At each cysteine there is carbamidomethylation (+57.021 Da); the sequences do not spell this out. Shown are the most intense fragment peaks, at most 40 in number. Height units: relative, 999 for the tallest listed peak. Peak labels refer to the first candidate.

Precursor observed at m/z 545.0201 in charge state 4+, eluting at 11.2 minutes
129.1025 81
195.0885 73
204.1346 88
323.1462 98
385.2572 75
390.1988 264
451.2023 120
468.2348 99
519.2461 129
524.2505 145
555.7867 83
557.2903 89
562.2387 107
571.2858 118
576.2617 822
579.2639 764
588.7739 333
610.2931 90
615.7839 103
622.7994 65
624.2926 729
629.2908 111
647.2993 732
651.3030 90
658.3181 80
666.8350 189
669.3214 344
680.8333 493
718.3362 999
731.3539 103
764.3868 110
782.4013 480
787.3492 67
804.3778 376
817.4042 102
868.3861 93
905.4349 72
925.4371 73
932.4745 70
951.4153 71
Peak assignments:
ion	m/z
y1-H2O	129.1025
b2	195.0885
y2	204.1346
b3	323.1462
y4	390.1988
b4	451.2023
y5	519.2461
b9++	524.2505
b5-NH3	562.2387
y6	576.2617
b5	579.2639
b10++	588.7739
b11-NH3++	615.7839
b11++	624.2926
y7-H2O	629.2908
y7	647.2993
internal-PQKDEA	669.3214
b12++	680.8333
y8	718.3362
b7-NH3	787.3492
b7	804.3778
y9	817.4042
b8	932.4745
Peptide call: GHQQQPQKDEALVAAGEGEGK
Est. probability: 99%
Mods: none
Formula: C90H145N29O34
Mass error: +0.2 ppm
Explained intensity: 78%
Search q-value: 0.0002
From protein: threonine--tRNA ligase (PPAR00522_LOCUS19218, A0A7S0VMW3)
Location: 713-733
Residues the ladder does not order: G1-H2, P6-Q7, G18-E19, G20-K21

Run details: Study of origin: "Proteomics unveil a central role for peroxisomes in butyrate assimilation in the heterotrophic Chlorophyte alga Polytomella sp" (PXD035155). In terms of species, the sample is from Polytomella sp. SAG 198.80. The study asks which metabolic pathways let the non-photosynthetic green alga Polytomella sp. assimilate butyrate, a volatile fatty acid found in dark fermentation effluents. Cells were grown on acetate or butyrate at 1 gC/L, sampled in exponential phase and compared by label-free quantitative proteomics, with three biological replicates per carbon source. Conditions of this sample: strain: SAG 198.80; material: cells; medium: HBP medium with butyrate (1 gC/L); time: exponential growth phase. Peptides were generated by digestion with trypsin. Mass spectrometer: Q Exactive HF.